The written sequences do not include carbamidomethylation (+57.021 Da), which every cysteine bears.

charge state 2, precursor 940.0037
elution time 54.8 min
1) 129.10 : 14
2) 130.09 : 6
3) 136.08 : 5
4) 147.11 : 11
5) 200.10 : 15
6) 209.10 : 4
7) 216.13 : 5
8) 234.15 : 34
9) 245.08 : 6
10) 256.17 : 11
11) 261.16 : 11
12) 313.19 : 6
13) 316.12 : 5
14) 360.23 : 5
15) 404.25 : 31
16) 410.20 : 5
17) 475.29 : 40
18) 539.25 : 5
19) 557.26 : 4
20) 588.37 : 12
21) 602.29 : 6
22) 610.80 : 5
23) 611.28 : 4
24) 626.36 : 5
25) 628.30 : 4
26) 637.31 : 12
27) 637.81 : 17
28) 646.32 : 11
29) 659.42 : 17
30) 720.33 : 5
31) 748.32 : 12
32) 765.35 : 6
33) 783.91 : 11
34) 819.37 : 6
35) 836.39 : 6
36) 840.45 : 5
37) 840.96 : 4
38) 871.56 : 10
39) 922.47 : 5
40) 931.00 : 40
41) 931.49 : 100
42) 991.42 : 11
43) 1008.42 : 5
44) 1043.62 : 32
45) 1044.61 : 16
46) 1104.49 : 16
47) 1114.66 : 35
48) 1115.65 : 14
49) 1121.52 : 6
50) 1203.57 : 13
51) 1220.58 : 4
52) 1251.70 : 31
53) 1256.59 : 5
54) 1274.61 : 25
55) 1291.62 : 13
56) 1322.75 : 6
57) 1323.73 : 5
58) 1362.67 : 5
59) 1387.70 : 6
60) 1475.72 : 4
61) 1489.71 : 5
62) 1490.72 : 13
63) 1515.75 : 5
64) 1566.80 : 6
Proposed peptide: QAIDEAHAGDIVAIAGLSK (99%)
Mods: none; Chemical formula: C81H135N23O28; Error: +4.3 ppm; Matched intensity: 87%; Measured neutral mass: 1877.993 Da; Stretches of unproven order: Q1-A2, D4-E5, G9-D10, G16-L17
Fragment ions:
y1 147.11
y2 234.15
y4 404.25
y5 475.29
y6 588.37
y7 659.42
y9 871.56
y11 1043.62
y12 1114.66
y13 1251.70
y13 2+ 626.36
y14 1322.75
y16 1566.80
y16 2+ 783.91
y17 2+ 840.45
b2 200.10
b3 313.19
b5 557.26
b6 628.30
b7 765.35
b8 836.39
b10 1008.42
b11 1121.52
b12 1220.58
b12 2+ 610.80
b13 1291.62
b13 2+ 646.32
b15 1475.72
y1-H2O 129.10
y1-NH3 130.09
y2-H2O 216.13
b4-H2O 410.20
b5-H2O 539.25
b7-NH3 748.32
b8-NH3 819.37
b10-NH3 991.42
b11-NH3 1104.49
b12-NH3 1203.57
b12-NH3 2+ 602.29
b13-NH3 1274.61
b13-H2O 2+ 637.31
b13-NH3 2+ 637.81
b14-NH3 1387.70
b16-NH3 1515.75
precursor-H2O 2+ 931.00
precursor-NH3 2+ 931.49
internal AH 209.10
internal DE 245.08
internal AIA 256.17
internal DEA 316.12

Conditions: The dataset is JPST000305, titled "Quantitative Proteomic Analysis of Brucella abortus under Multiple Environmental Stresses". The sample analysed here came from Brucella abortus. Conditions of this sample: strain: 104-M; material: cells. Enzyme used for proteolysis: trypsin. MS instrument: Q Exactive.